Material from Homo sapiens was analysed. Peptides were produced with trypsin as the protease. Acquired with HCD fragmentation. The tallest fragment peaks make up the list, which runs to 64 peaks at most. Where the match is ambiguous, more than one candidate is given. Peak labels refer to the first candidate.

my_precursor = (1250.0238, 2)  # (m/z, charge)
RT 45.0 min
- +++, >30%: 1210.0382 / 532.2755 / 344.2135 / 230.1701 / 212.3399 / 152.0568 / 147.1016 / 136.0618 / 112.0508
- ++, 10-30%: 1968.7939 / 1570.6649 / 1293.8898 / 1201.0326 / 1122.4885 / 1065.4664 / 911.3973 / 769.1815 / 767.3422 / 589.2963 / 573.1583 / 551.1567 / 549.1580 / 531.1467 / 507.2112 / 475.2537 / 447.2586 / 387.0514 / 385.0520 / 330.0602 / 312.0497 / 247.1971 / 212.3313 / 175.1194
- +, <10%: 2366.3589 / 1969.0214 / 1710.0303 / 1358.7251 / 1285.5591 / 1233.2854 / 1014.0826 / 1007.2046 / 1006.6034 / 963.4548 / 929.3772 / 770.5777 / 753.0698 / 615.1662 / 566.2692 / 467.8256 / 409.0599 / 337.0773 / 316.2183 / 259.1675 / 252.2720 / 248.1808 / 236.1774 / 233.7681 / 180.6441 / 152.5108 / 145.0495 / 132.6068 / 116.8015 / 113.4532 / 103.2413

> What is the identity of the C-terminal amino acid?
Arginine (R)

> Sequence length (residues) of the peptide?
The peptide is 25 residues long.

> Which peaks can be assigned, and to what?
ion	m/z
y1	175.1194
whole tag	230.1701
a1	316.2183
b1	344.2135
a2	447.2586
b2	475.2537
b3	532.2755
y6	566.2692
b4	589.2963
y9	767.3422
y11	911.3973
b6	929.3772
y13	1065.4664
y14	1122.4885
precursor-98(2+)	1201.0326
y15	1285.5591
y19	1570.6649

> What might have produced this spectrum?
[TMT6plex]-NMGGPY[Phospho]GGGNYGPGGSGGSGGYGGR 99%

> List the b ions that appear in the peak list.
b1, b2, b3, b4 and b6.

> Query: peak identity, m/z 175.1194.
The signal at m/z 175.1194 corresponds to y1, namely the last residue (R), charge 1+.

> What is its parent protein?
Heterogeneous nuclear ribonucleoproteins A2/B1 (HNRNPA2B1, P22626), residues 326 to 350.

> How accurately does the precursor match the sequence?
The calculated value is m/z 1250.0209, and the resulting error is +2.3 ppm.